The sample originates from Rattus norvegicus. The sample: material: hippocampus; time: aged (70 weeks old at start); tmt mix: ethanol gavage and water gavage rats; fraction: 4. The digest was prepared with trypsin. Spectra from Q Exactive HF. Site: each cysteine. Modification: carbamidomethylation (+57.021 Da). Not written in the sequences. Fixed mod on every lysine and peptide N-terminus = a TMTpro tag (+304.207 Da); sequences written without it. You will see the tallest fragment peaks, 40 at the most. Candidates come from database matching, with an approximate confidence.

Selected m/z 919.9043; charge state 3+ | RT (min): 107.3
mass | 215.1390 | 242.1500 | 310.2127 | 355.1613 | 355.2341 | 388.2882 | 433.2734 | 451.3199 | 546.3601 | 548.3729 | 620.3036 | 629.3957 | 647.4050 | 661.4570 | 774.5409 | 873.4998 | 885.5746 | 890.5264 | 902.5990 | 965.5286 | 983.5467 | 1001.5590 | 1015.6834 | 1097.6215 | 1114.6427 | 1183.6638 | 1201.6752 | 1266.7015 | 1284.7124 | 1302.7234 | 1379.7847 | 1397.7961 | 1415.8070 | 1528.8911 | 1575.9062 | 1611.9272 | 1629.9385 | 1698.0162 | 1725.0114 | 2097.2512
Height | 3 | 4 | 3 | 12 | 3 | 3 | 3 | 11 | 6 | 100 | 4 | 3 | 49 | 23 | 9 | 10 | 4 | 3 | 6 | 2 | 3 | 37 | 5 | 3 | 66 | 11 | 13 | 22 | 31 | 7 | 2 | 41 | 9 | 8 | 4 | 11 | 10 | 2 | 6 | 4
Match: QLTPEQLSTLLTLLQLLPK, 0.99
PTMs: only the fixed ones
Monoisotopic mass: 2756.6912 Da
Precursor error: -0.1 ppm
Backbone bonds with an ion: 17 of 18
Assigned peaks:
- y(1), 451.3199
- y(2), 548.3729
- y(3), 661.4570
- y(4), 774.5409
- y(5), 902.5990
- y(6), 1015.6834
- b(1), 433.2734
- b(2), 546.3601
- b(3), 647.4050
- b(5), 873.4998
- b(6), 1001.5590
- b(7), 1114.6427
- b(8), 1201.6752
- b(9), 1302.7234
- b(10), 1415.8070
- b(11), 1528.8911
- b(12), 1629.9385
- b(16), 2097.2512
- y(5)-NH3, 885.5746
- b(3)-H2O, 629.3957
- b(6)-H2O, 983.5467
- b(7)-NH3, 1097.6215
- b(8)-H2O, 1183.6638
- b(9)-H2O, 1284.7124
- b(10)-H2O, 1397.7961
- b(12)-H2O, 1611.9272
- b(13)-H2O, 1725.0114
- int. LT, 215.1390
- int. QL, 242.1500
- int. PEQ, 355.1613
- int. LLQ, 355.2341